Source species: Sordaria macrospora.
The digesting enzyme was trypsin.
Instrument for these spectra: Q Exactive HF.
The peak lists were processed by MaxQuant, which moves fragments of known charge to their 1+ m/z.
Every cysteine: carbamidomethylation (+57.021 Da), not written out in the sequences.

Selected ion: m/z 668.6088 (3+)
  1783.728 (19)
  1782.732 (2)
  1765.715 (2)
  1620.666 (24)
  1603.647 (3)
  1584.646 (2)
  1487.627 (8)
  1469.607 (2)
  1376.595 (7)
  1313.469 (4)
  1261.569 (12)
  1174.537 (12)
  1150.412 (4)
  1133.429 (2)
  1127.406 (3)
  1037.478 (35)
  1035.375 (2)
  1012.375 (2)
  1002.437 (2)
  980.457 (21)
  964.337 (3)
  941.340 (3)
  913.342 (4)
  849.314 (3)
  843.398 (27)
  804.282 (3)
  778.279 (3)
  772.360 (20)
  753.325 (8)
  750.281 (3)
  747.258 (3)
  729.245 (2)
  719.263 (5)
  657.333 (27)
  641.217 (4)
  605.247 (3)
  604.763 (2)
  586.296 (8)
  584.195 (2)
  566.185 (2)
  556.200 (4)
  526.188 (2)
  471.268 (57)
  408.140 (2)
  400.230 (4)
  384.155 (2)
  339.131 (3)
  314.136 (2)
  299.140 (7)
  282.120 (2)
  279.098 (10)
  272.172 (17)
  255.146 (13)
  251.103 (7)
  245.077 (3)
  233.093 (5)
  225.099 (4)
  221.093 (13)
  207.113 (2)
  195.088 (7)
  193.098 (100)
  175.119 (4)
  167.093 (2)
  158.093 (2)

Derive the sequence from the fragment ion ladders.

A neutral mass of 2002.805 Da follows from the precursor at m/z 668.6088 with charge 3+.

y series, C-terminal residue first, counted from water plus a proton (19.018):
y1 175.119: +156.101 = R
y2 272.172: +97.053 = P
y3 400.230: +128.058 = Q
y4 471.268: +71.038 = A
y5 586.296: +115.028 = D
y6 657.333: +71.037 = A
y7 772.360: +115.027 = D
y8 843.398: +71.038 = A
y9 980.457: +137.059 = H
y10 1037.478: +57.021 = G
y11 1174.537: +137.059 = H
y12 1261.569: +87.032 = S
y13 1376.595: +115.026 = D
y15 1620.666: +244.071 = perhaps D + E, or M(+15.99) + P (order unknown)
y16 1783.728: +163.062 = Y
Taking the last y ion from MH+ leaves 220.08 = perhaps G + Y (order unknown)

b series | from N-terminus | start H+ (1.007):
b2 221.093: +220.086 = perhaps G + Y (order unknown)
b3 384.155: +163.062 = Y

Result: [220.086]Y[244.071]DSHGHADADAQPR, incomplete where a mass is shown.

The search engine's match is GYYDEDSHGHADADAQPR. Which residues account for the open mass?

Gap 220.086 -> GY (220.085)
Gap 244.071 -> DE (244.070)
Total: 2002.804 Da calculated, 2002.805 Da from the precursor.

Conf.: 99%
Peak assignments: 158.093 -> y1-NH3, 167.093 -> int. HG-CO, 175.119 -> y1, 193.098 -> a2, 195.088 -> int. HG, 221.093 -> b2, 225.099 -> int. SH, 245.077 -> int. DE, 251.103 -> int. YD-CO, 255.146 -> y2-NH3, 272.172 -> y2, 279.098 -> int. YD, 282.120 -> int. SHG, 384.155 -> b3, 400.230 -> y3, 408.140 -> int. YDE, 471.268 -> y4, 586.296 -> y5, 657.333 -> y6, 753.325 -> y14++, 772.360 -> y7, 843.398 -> y8, 980.457 -> y9, 1037.478 -> y10, 1174.537 -> y11, 1261.569 -> y12, 1376.595 -> y13, 1487.627 -> y14-H2O, 1603.647 -> y15-NH3, 1620.666 -> y15, 1765.715 -> y16-H2O, 1783.728 -> y16